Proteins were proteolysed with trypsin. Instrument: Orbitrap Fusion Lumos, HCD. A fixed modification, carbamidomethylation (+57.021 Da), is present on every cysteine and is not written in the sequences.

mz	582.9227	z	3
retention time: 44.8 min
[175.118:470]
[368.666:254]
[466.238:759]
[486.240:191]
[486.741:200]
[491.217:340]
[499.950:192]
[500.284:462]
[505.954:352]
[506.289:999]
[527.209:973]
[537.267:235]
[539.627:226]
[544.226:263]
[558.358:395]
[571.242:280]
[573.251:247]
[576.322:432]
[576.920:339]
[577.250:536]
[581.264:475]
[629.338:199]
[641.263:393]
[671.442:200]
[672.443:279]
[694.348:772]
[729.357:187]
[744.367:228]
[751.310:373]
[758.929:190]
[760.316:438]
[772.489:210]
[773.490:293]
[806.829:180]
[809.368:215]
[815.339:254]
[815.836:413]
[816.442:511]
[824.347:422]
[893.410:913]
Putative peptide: VQQQLESSDLDQYR, carrying a calcium ion in place of two protons (+37.947 Da) at an undetermined site (highly likely)
Measured neutral mass: 1745.746 Da
Ion assignments:
694.348: y5
466.238: y3
577.250: precursor-NH3 3+
581.264: y4
175.118: y1
760.316: y12 2+
824.347: y13 2+
815.836: y13-NH3 2+
751.310: y12-H2O 2+
576.920: precursor-H2O 3+
815.339: y13-H2O 2+
809.368: y6